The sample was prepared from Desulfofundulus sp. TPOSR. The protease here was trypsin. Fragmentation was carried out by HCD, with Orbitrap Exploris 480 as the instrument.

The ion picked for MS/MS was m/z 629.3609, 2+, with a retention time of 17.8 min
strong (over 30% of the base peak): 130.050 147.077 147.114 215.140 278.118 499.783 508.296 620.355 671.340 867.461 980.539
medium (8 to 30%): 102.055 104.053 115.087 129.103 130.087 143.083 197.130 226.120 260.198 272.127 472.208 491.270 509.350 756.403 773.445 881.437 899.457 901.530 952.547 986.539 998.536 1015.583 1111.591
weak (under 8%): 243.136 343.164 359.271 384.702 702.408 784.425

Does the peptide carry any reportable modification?
No, none to report.

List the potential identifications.
ELNGEKIDVIK [99%]

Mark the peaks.
147.114: y1
260.198: y2
359.271: y3
1015.583: y9
508.296: y9 2+
243.136: b2
671.340: b6
784.425: b7
899.457: b8
129.103: y1-H2O
130.087: y1-NH3
499.783: y9-NH3 2+
881.437: b8-H2O
102.055: a1
215.140: a2
620.355: parent-H2O 2+

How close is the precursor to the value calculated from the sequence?
The theoretical m/z is 629.3561, which gives an error of +7.7 ppm.

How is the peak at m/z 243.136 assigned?
What appears at m/z 243.136 is b2, namely the first 2 residues (EL), charge 1+.

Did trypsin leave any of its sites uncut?
Total missed: 1 (after K6).

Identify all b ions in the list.
b2, b6, b7 and b8.